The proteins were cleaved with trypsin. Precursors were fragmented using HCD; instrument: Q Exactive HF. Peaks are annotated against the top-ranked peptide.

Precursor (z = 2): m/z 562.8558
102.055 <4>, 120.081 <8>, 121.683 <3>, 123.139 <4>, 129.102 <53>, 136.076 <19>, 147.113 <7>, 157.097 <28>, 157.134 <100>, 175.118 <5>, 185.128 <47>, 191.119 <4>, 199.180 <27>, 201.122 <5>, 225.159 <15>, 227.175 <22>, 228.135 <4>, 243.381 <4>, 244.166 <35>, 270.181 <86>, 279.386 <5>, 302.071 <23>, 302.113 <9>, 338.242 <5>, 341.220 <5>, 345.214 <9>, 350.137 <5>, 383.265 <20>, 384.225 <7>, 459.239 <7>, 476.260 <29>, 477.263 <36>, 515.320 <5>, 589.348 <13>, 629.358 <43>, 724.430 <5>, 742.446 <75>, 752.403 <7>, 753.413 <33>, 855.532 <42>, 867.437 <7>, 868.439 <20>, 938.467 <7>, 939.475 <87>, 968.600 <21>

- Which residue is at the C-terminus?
  It is lysine (K).

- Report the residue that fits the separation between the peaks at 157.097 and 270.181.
  Observed 113.084, residue mass 113.084, matched to leucine or isoleucine (L/I).

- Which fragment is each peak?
  y1 +K = 147.113, y2 +P = 244.166, y3 +T = 345.214, y5 +LG = 515.320, y6 +N = 629.358, y7 +I = 742.446, y8 +L = 855.532, b2 +GV = 157.097, b3 +L = 270.181, b4 +L = 383.265, y4-H2O = 384.225, y7-H2O = 724.430, a2 = 129.102, LL-CO internal = 199.180, LL internal = 227.175, IN internal = 228.135, LIN internal = 341.220

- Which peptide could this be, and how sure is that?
  GVLLINLGTPK (confidence 0.99)
Likely also present: AIADYLPGFR (2+, m/z 561.80): y1 = 175.118, b2 = 185.128, y4 = 476.260, y5 = 589.348, y7 = 867.437, y8 = 938.467